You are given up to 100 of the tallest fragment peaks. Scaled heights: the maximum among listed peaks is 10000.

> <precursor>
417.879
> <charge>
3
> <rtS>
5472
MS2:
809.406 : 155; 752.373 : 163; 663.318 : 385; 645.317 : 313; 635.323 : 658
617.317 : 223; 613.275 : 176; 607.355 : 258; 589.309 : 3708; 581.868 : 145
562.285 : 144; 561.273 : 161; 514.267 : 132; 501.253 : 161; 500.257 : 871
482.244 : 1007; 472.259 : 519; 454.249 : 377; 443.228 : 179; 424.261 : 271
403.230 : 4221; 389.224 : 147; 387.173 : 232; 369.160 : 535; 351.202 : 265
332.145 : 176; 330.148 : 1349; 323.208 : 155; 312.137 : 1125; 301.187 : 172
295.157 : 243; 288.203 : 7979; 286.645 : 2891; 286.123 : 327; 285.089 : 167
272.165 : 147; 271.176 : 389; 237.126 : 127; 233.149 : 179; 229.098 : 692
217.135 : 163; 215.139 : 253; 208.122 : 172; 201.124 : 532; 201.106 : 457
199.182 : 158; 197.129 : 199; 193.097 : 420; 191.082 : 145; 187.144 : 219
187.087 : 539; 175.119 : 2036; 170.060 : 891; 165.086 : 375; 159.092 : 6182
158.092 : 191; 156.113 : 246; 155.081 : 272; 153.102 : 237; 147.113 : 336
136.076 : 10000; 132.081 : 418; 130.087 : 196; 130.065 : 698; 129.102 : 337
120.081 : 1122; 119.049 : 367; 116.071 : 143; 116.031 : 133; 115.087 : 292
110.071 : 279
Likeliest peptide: PMTLGYWDIR
Certainty: confident, 99%
Formula: C58H86N14O15S
Explained intensity: 77%
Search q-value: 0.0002
Neutral mass: 1250.615 Da
Fragment matches:
- y1, 175.119
- y2, 288.203
- y3, 403.230
- y4, 589.309
- y4(2+), 295.157
- y5, 752.373
- b2, 229.098
- b3, 330.148
- b4, 443.228
- b5, 500.257
- b6, 663.318
- y1-NH3, 158.092
- y2-NH3, 271.176
- y4-NH3(2+), 286.645
- b3-H2O, 312.137
- b5-H2O, 482.244
- a2, 201.106
- a5, 472.259
- a6, 635.323
- internal TL-CO, 187.144
- internal TL-H2O, 197.129
- internal TL, 215.139
- immonium Y, 136.076
- immonium W, 159.092

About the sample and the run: The analysed material came from Rattus norvegicus. Liver powder solubilised in 1% SDS, reduced with TCEP, alkylated with MMTS, SP4 cleanup, Lys-C/trypsin digestion, C18 desalting; 50 cm C18 nanoLC, 120 min gradient, Orbitrap Exploris 480 DDA with FAIMS (-40/-60 V). The sample: strain: BXH6 recombinant inbred; material: liver; genotype: wild type. enzyme=trypsin. The instrument in this experiment was Orbitrap Exploris 480; ions were fragmented by HCD.